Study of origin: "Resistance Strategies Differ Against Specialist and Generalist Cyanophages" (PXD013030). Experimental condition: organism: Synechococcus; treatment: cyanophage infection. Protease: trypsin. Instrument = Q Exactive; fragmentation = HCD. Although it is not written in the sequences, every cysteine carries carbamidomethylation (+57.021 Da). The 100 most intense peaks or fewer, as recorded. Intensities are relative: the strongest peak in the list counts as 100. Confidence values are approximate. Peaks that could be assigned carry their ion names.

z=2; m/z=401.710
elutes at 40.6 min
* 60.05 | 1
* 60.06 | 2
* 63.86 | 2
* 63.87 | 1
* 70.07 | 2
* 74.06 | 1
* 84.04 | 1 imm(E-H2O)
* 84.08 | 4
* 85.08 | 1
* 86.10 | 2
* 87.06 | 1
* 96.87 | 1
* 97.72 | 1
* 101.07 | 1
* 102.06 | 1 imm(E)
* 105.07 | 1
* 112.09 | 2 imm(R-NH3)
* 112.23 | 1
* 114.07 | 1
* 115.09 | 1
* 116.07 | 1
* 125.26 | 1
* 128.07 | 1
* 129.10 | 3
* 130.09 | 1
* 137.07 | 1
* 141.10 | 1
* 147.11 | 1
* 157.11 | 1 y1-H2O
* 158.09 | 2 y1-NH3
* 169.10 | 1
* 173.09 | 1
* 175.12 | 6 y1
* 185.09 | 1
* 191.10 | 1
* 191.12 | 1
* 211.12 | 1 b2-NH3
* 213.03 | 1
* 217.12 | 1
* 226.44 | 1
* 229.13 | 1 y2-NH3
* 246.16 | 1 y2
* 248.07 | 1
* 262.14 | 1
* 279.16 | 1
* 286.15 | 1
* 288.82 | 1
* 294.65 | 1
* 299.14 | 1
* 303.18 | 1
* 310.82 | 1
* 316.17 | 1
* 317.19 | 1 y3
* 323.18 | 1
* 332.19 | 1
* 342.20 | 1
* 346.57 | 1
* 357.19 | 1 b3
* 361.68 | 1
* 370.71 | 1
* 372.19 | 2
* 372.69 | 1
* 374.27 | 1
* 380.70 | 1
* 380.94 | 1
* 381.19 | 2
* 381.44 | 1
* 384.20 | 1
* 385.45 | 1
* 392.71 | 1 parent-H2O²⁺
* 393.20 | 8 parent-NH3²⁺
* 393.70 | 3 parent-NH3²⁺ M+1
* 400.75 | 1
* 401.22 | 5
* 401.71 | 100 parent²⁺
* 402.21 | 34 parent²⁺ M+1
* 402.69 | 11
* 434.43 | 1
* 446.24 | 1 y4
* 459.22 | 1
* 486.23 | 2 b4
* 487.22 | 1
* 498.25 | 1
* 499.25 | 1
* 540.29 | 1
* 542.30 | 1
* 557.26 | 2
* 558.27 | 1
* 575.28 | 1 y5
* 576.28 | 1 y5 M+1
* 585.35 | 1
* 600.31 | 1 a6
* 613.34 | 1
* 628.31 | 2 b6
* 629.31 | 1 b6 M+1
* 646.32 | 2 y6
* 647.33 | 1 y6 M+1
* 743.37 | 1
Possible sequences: {"RAEEAAR": "90%"}
Share of listed intensity explained: 74%
Cleavages seen: 6 of 6
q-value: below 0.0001
Observed mass: 801.405 Da